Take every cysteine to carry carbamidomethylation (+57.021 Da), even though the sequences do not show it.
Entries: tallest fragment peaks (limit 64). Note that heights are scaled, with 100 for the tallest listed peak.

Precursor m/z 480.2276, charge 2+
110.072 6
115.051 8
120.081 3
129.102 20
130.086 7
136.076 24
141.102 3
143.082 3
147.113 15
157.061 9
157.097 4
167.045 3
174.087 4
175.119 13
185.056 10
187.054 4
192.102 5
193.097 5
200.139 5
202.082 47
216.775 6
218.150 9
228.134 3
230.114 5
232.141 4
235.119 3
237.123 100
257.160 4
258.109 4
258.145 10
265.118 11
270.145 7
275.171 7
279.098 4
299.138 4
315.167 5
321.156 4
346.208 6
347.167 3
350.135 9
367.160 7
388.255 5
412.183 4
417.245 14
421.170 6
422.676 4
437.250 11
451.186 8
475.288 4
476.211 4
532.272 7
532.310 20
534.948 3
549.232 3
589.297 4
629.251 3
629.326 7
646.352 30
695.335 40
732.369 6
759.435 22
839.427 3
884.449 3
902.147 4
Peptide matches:
- TYYDAAQK - 0.99
Modifications: none
Formula: C43H62N10O15
Theoretical neutral mass: 958.4396 Da
Share of listed intensity explained: 45%
Cleavages seen: 6 of 7
Neutral mass: 958.441 Da
Order not fixed by the main ion series: T1-Y2
Assignments: 147.113 y1, 275.171 y2, 346.208 y3, 417.245 y4, 532.272 y5, 695.335 y6, 265.118 b2, 129.102 y1-H2O, 130.086 y1-NH3, 257.160 y2-H2O, 258.145 y2-NH3, 237.123 a2, 258.109 internal DAA, 350.135 internal YDA, 421.170 internal YDAA, 136.076 immonium Y

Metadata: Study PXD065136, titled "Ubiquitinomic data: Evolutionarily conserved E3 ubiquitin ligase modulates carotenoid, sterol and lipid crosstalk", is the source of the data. This sample is of Phaffia rhodozyma origin. The peptides come from proteins digested with trypsin. These are HCD spectra acquired on Q Exactive HF-X.